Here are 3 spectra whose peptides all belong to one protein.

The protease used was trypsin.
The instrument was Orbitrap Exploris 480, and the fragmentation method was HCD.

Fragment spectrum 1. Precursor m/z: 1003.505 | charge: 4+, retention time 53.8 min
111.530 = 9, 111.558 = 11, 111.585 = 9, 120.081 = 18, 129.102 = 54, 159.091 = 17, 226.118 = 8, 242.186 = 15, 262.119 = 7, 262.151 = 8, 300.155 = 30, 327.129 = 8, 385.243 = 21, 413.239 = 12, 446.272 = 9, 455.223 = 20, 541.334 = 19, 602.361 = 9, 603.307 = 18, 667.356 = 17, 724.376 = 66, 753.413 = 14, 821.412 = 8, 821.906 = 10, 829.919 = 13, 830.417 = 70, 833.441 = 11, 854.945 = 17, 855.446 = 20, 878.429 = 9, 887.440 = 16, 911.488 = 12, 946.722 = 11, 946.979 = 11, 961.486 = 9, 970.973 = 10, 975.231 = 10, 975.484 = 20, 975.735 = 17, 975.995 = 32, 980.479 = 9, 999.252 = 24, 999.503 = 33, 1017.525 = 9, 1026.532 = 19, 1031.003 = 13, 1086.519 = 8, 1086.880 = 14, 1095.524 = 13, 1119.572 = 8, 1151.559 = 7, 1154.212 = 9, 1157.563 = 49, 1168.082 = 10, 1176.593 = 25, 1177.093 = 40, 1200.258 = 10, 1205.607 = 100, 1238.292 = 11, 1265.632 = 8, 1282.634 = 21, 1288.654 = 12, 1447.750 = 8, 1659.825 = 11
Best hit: LN[+0.9840]ALKPDNRIESEGGLIETWNPN[+0.9840]NKPFQC[+57.0215]AGVALSR
Estimated confidence: 0.95
Explained peaks:
mz,ion
120.081,Imm-F
159.091,Imm-W
242.186,int. LK
262.151,y2
300.155,b3
327.129,int. PDN
385.243,a4
413.239,b4
446.272,y4
455.223,int. KPDN
541.334,b5
602.361,y6
603.307,y11²⁺
667.356,y12²⁺
724.376,y13²⁺
753.413,b7
821.412,y15-H2O²⁺
821.906,y15-NH3²⁺
830.417,y15²⁺
854.945,b16²⁺
855.446,b16²⁺ isotope
878.429,y16-H2O²⁺
887.440,y16²⁺
911.488,b17²⁺
961.486,y9
975.231,y35⁴⁺
975.484,y35⁴⁺ isotope
975.735,y35⁴⁺ 2nd isotope
980.479,y17²⁺
999.252,precursor-NH3⁴⁺
999.503,precursor-NH3⁴⁺ isotope
1026.532,b19²⁺
1031.003,y18²⁺
1086.519,y19-H2O²⁺
1095.524,y19²⁺
1119.572,b20²⁺
1157.563,y31³⁺
1168.082,b21-NH3²⁺
1176.593,b21²⁺
1177.093,b21²⁺ isotope
1200.258,y32³⁺
1205.607,y11
1265.632,y23²⁺
1282.634,b23²⁺
1447.750,y13
1659.825,y15

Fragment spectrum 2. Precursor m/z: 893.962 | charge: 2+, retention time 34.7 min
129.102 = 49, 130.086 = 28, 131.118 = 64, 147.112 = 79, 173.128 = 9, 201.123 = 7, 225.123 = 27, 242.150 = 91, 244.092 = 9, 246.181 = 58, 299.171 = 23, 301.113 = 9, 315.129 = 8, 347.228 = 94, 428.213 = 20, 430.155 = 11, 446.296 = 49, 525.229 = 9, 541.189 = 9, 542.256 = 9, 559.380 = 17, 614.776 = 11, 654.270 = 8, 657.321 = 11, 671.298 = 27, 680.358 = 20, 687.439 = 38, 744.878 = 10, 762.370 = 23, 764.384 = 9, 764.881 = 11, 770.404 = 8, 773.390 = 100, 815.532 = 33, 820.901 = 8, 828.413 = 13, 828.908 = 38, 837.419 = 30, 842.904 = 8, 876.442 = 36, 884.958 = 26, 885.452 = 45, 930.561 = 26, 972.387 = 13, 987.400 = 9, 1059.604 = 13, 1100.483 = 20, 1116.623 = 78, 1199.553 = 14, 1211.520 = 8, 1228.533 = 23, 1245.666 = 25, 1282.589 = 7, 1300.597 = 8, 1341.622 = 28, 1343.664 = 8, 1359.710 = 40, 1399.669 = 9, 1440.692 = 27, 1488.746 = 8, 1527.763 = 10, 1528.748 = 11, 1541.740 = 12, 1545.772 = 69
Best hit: LQGENEGEDKGAIVTVK
Estimated confidence: 0.99
Explained peaks:
mz,ion
129.102,y1-H2O
130.086,y1-NH3
147.112,y1
173.128,int. VT-CO
201.123,int. VT
225.123,b2-NH3
242.150,b2
244.092,int. EN
246.181,y2
299.171,b3
301.113,int. GEN
315.129,int. QGE
347.228,y3
428.213,b4
430.155,int. GENE
446.296,y4
525.229,b5-NH3
542.256,b5
559.380,y5
614.776,b12²⁺
654.270,b6-NH3
671.298,b6
680.358,y13²⁺
687.439,y7
744.878,y14²⁺
762.370,b15-H2O²⁺
764.384,y15-H2O²⁺
764.881,y15-NH3²⁺
773.390,y15²⁺
815.532,y8
820.901,b16²⁺
828.413,y16-H2O²⁺
828.908,y16-NH3²⁺
837.419,y16²⁺
884.958,precursor-H2O²⁺
885.452,precursor-NH3²⁺
930.561,y9
972.387,b9
1059.604,y10
1100.483,b10
1116.623,y11
1211.520,b12-NH3
1228.533,b12
1245.666,y12
1341.622,b13
1359.710,y13
1440.692,b14
1488.746,y14
1527.763,y15-H2O
1528.748,y15-NH3
1541.740,b15
1545.772,y15

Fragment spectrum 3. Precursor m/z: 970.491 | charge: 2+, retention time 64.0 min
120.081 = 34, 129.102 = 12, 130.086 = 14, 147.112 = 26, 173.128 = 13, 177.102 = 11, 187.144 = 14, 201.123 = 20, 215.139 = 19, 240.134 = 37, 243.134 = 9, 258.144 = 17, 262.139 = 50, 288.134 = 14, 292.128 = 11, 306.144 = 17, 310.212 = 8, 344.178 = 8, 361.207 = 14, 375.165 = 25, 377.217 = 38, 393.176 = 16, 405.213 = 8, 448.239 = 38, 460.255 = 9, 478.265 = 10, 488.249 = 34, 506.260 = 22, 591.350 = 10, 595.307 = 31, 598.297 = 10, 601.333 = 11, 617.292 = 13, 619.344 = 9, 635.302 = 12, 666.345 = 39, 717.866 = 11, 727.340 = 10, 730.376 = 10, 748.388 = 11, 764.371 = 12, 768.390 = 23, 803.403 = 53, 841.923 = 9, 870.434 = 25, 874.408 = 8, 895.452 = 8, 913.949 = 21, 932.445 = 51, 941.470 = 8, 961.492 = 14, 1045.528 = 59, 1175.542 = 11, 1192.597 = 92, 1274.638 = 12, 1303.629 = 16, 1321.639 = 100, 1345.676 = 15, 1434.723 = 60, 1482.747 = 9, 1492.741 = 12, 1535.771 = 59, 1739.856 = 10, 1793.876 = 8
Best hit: LSGFTLEFLEHAFSVDK
Estimated confidence: 0.99
Explained peaks:
mz,ion
120.081,Imm-F
129.102,y1-H2O
130.086,y1-NH3
147.112,y1
173.128,a2
187.144,int. TL-CO
201.123,b2
215.139,int. TL
240.134,b3-H2O
243.134,int. LE
258.144,b3
262.139,y2
288.134,int. GFT-H2O
292.128,int. SGF
306.144,int. GFT
344.178,y3-NH3
361.207,y3
377.217,a4
393.176,int. SGFT
405.213,b4
448.239,y4
478.265,a5
488.249,b5-H2O
506.260,b5
591.350,a6
595.307,y5
601.333,b6-H2O
619.344,b6
666.345,y6
717.866,y12²⁺
730.376,b7-H2O
748.388,b7
768.390,y13²⁺
803.403,y7
841.923,y14²⁺
870.434,y15²⁺
895.452,b8
913.949,y16²⁺
932.445,y8
961.492,precursor-H2O²⁺
1045.528,y9
1192.597,y10
1274.638,b11
1303.629,y11-H2O
1321.639,y11
1345.676,b12
1434.723,y12
1492.741,b13
1535.771,y13
1739.856,y15
1793.876,b16

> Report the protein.
Glycinin G1 (GY1, P04776, Glycine max).

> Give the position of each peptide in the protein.
LNALKPDNRIESEGGLIETWNPNNKPFQCAGVALSR (36-71), LSGFTLEFLEHAFSVDK (221-237), LQGENEGEDKGAIVTVK (243-259).

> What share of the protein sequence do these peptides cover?
The peptides cover 70 of the 495 residues, i.e. 14%.